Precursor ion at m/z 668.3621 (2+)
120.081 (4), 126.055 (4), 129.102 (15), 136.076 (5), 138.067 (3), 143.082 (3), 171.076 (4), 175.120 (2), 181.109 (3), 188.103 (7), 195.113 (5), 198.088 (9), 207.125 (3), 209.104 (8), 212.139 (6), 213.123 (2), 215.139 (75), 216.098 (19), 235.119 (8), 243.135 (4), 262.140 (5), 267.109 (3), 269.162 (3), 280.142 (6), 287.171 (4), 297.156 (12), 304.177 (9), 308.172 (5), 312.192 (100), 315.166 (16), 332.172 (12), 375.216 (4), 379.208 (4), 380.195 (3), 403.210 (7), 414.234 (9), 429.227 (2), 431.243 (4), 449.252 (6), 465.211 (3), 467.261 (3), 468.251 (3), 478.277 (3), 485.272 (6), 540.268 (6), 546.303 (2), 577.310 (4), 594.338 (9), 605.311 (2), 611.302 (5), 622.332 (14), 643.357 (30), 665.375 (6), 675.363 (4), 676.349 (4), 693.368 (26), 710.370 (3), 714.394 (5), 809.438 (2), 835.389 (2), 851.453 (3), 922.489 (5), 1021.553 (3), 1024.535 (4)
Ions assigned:
181.109  internal-AH-CO
188.103  a2
195.113  internal-PP
198.088  b2-H2O
207.125  internal-PH-CO
209.104  internal-AH
215.139  y2
216.098  b2
235.119  internal-PH
280.142  internal-AHA
287.171  a3
297.156  b3-H2O
308.172  internal-VAH
312.192  y3
315.166  b3
332.172  internal-PPH
379.208  internal-VAHA
403.210  internal-HAPP
414.234  b4
429.227  internal-PPHP
431.243  y4-H2O
449.252  y4
467.261  b5-H2O
485.272  b5
546.303  y5
594.338  a6
605.311  b6-NH3
622.332  b6
643.357  y6
665.375  a7
675.363  b7-H2O
693.368  b7
714.394  y7
851.453  y8
922.489  y9
1021.553  y10
1024.535  b10
Putative peptide: NTVVAHAPPHPPV
Match confidence: 0.99
Formula: C61H94N18O16
Monoisotopic mass: 1334.7095 Da
Matched intensity: 80%
Cleavages seen: 10 of 12
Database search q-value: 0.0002
Source protein: GPI anchored protein, putative (AFUA_4G09600, Q4WPK6)
Precursor neutral mass: 1334.710 Da

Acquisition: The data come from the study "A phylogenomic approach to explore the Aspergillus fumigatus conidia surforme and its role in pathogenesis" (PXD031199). Experimental condition: material: conidial surface peptides (trypsin shaving); medium: potato dextrose agar. The enzyme used for digestion was trypsin. Spectra were acquired on Q Exactive HF.